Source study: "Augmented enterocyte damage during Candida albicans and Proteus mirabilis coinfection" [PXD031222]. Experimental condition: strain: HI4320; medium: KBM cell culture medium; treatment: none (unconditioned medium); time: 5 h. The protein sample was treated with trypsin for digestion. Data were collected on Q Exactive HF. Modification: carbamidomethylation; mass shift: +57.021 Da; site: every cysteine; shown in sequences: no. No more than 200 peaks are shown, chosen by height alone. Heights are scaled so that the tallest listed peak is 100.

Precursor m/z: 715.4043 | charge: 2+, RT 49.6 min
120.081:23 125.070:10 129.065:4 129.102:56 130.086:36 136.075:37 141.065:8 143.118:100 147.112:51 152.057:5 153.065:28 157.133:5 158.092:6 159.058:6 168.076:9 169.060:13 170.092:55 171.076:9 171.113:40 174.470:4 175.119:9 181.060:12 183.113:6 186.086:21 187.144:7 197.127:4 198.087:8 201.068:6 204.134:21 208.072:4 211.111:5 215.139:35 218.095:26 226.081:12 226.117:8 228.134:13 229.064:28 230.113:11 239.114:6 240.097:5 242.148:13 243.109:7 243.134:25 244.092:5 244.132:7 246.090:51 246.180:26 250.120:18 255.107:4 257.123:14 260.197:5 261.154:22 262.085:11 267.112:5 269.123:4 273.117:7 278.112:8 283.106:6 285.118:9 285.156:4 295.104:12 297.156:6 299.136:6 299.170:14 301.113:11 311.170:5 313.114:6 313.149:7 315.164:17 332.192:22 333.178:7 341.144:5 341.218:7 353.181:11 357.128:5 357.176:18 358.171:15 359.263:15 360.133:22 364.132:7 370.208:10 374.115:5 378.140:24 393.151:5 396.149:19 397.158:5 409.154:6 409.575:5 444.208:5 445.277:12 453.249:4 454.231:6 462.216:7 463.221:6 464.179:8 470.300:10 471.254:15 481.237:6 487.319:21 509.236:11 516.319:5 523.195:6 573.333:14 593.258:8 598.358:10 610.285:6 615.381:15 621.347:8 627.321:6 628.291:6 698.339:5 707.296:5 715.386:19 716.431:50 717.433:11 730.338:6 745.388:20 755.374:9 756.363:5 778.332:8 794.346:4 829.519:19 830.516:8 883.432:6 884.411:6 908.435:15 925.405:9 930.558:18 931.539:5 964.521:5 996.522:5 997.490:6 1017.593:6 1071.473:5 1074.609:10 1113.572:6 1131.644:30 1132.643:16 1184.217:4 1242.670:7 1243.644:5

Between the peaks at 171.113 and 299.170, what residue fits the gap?
Observed 128.057, residue mass 128.059, matched to glutamine (Q).

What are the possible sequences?
1. AVQGGSTLTQQLVK - 0.99

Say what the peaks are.
* 129.10 = y1-H2O
* 130.09 = y1-NH3
* 143.12 = a2
* 147.11 = y1
* 171.11 = b2
* 243.11 = internal QGG
* 246.18 = y2
* 285.16 = internal VQG
* 299.17 = b3
* 341.22 = internal QLV
* 358.17 = internal TQQ
* 359.26 = y3
* 370.21 = internal QQL
* 470.30 = y4-NH3
* 471.25 = internal LTQQ
* 487.32 = y4
* 598.36 = y5-NH3
* 615.38 = y5
* 621.35 = y12-H2O++
* 829.52 = y7
* 830.52 = y7 iso1
* 930.56 = y8
* 1017.59 = y9
* 1074.61 = y10
* 1131.64 = y11
* 1132.64 = y11 iso1
* 1242.67 = y12-NH3

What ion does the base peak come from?
m/z 143.118 = a2; the first 2 residues (AV), charge 1+, minus CO.

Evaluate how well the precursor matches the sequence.
We calculate m/z 715.4041, so the error is +0.3 ppm.